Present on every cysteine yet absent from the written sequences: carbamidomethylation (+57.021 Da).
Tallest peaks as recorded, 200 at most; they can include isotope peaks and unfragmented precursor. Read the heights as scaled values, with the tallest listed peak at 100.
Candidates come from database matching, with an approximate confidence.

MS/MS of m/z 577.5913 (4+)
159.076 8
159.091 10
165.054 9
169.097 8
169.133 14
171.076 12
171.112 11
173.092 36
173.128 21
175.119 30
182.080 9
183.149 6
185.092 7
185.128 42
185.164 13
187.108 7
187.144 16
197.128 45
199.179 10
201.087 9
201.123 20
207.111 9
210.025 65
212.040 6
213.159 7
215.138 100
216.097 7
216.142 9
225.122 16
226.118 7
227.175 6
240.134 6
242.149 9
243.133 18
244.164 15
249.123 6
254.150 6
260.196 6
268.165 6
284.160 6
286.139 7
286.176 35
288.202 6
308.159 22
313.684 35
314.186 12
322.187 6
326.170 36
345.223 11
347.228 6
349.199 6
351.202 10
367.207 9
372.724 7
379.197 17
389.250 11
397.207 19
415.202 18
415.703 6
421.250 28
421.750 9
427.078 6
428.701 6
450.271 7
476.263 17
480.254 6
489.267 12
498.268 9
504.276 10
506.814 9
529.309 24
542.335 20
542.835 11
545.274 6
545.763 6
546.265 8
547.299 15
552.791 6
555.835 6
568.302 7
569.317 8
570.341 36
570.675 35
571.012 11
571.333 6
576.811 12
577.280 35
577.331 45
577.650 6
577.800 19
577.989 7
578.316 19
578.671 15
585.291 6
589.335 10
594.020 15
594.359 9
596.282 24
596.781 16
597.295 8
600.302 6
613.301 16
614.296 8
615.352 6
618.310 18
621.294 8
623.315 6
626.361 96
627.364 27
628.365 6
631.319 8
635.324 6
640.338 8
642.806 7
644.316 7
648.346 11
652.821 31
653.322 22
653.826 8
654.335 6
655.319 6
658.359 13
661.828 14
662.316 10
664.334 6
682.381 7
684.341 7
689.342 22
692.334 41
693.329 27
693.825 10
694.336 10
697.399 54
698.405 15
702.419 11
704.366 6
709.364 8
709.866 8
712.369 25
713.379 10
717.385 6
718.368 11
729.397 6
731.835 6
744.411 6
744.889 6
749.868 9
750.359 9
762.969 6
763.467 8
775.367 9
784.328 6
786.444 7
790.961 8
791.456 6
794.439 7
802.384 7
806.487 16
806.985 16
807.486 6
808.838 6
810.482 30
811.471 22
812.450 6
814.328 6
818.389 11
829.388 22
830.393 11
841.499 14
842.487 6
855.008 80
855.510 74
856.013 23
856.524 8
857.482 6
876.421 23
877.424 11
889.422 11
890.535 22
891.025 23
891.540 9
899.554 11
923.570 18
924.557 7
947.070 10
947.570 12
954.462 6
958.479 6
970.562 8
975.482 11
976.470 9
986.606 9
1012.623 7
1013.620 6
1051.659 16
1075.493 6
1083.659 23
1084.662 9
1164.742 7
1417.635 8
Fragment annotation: 215.138: a2 | 626.361: y5 | 855.008: y15++ | 855.510: y15++ isotope | 697.399: y6 | 570.341: y15+++ | 326.170: b3-H2O | 313.684: y5++ | 570.675: y15+++ isotope | 286.176: int ITA | 810.482: y7 | 627.364: y5 isotope | 529.309: y4 | 856.013: y15++ 2nd isotope | 890.535: y16++ | 397.207: b4-H2O | 923.570: y8 | 243.133: b2 | 1051.659: y9 | 806.487: y14++ | 225.122: b2-H2O | 806.985: y14++ isotope | 594.020: y16+++ | 698.405: y6 isotope | 841.499: b16++ | 658.359: int PSTMKI | 947.570: y17++ isotope | 314.186: y5++ isotope | 571.012: y15+++ 2nd isotope | 947.070: y17++ | 216.142: a2 isotope | 594.359: y16+++ isotope | 763.467: y13++ isotope | 1164.742: y10 | 286.139: int PST | 762.969: y13++ | 545.274: int PSTMK | 807.486: y14++ 2nd isotope | 628.365: y5 2nd isotope | 349.199: y6++ | 480.254: int PPER | 268.165: int ITA-H2O
Candidate: EITALAPSTMKIKIIAPPERK
Certainty: very strong, 99%
Modified residues: none
Theoretical neutral mass: 2306.3396 Da
Mass error: -1.5 ppm
Explained intensity: 35%
Observed mass: 2306.336 Da

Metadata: Sample origin: Homo sapiens. Sample details: material: lung tissue; clinical group: adjacent non-malignant lung tissue; method: nanoLC-MS/MS, Q Exactive Plus, data-dependent, label-free. Enzymatic digestion was performed using trypsin. Fragmentation was carried out by HCD.